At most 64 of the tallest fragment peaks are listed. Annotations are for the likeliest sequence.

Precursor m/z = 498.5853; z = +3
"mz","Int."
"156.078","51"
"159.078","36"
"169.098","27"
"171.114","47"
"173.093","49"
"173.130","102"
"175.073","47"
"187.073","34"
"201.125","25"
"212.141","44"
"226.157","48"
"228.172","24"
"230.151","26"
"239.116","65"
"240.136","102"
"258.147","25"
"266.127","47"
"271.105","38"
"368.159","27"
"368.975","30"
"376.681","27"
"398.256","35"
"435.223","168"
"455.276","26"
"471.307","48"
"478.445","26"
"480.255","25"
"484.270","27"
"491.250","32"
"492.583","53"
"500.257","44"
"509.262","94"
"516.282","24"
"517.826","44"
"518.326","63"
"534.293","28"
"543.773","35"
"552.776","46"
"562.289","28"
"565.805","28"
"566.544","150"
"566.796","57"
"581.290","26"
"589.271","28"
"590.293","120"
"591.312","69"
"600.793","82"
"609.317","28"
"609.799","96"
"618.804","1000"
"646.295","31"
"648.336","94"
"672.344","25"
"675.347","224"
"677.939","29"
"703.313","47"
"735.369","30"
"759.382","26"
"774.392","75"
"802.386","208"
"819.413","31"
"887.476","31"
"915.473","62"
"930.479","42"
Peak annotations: {"171.114": "int(IG)", "173.130": "int(SI-CO)", "175.073": "int(SS)", "201.125": "int(SI)", "228.172": "int(VK)", "230.151": "a3", "240.136": "b3-H2O", "258.147": "b3", "435.223": "y5", "492.583": "p-H2O+++", "516.282": "y6-H2O", "534.293": "y6", "552.776": "y13-H2O++", "581.290": "y14-H2O++", "590.293": "y14++", "591.312": "y7", "609.799": "y15-H2O++", "618.804": "y15++", "648.336": "y8", "672.344": "b8", "675.347": "y16++", "735.369": "y9", "759.382": "b9"}
Best hit: GSIGGRGSSSGGVKSSGG
Probability: 99%
Modified residues: none | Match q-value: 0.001 | Source protein: Keratin, type II cytoskeletal 1 (KRT1, P04264) | Location: 611-628 | Order not fixed by the main ion series: G1-S2, G5-S8, K14-G18

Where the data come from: Derived from Homo sapiens. The sample: strain: Karpas-1106P; material: cells (cell line); health: primary mediastinal large B-cell lymphoma; extract: HLA class-I bound peptides (W6/32 immunopurification). A protease was not used on the sample before the peptides were measured. Recorded with HCD fragmentation (instrument: Q Exactive).